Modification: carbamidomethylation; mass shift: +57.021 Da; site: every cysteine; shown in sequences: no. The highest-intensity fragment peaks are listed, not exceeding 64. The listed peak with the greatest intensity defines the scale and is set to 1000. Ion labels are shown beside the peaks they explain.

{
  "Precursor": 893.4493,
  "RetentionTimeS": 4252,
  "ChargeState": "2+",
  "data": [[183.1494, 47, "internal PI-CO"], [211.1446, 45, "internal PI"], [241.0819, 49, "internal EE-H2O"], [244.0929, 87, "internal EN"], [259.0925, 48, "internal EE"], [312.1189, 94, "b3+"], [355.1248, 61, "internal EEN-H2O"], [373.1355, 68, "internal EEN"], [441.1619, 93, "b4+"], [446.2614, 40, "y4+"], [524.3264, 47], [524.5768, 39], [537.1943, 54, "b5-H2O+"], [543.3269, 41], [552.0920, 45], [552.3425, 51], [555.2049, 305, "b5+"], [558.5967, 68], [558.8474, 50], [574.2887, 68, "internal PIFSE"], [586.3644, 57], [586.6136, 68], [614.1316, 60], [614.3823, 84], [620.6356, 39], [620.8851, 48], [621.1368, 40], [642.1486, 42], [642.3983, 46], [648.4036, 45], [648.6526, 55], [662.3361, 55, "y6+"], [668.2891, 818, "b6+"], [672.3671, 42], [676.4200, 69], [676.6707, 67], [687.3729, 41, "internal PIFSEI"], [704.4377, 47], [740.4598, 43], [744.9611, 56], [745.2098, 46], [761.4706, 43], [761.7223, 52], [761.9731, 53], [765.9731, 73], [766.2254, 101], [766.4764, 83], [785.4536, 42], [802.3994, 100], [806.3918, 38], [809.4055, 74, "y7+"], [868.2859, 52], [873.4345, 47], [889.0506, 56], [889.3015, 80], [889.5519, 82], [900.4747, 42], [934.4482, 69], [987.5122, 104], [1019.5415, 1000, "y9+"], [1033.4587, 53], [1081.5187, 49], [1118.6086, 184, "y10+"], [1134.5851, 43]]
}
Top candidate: (-17.03)-QAEENLVPIFSEIDAK
Confidence: 99%
Modifications: cyclisation to pyroglutamate on the N-terminus
Matched intensity: 56%
Bond coverage: 8 of 15
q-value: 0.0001
Source protein: Slr0580 protein (slr0580, Q55407)
Residues: 9-24
Taxon: Synechocystis sp.
Measured neutral mass: 1784.884 Da

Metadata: The sample analysed here came from Synechocystis sp. PCC 6803 substr. GT-I. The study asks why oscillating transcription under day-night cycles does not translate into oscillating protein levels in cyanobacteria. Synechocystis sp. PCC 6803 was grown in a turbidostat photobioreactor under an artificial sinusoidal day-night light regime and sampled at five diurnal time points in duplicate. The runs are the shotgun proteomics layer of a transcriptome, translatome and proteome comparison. Cleaved with trypsin. These are HCD spectra acquired on Q Exactive HF.